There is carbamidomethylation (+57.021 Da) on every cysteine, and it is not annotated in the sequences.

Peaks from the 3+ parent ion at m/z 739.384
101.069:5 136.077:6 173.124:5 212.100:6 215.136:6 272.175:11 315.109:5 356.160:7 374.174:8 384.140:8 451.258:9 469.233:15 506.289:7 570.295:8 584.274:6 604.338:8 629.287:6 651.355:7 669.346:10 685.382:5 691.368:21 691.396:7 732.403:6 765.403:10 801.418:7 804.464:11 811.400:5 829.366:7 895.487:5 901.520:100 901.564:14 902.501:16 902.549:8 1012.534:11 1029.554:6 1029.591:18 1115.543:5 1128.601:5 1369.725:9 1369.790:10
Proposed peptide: GSQTLTVCPGSVQPLSSQTLR
Match confidence: fairly confident
Runners-up: n/a
Modified residues: only the fixed ones; Share of listed intensity explained: 57%; Backbone bonds with an ion: 8 of 20; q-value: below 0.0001; From protein: Chondroitin sulfate proteoglycan 4 (CSPG4, Q6UVK1); Protein positions: 1586-1606; Species: Homo sapiens; Neutral mass: 2215.130 Da
Marked peaks:
- b4-H2O+, 356.160
- b4+, 374.174
- y8++, 451.258
- b5-H2O+, 469.233
- y9-H2O++, 506.289
- b6-H2O+, 570.295
- y5+, 604.338
- b7-H2O+, 669.346
- y13++, 685.382
- y6+, 691.368
- y14++, 765.403
- y7+, 804.464
- y8+, 901.520
- y9-NH3+, 1012.534
- y9+, 1029.554
- y13+, 1369.725

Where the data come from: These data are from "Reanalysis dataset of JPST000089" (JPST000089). The origin of the sample is Homo sapiens. Experimental condition: strain: TIG-120; material: dermal fibroblast cells. Enzymatic digestion was performed using trypsin. The instrument used was TripleTOF 5600.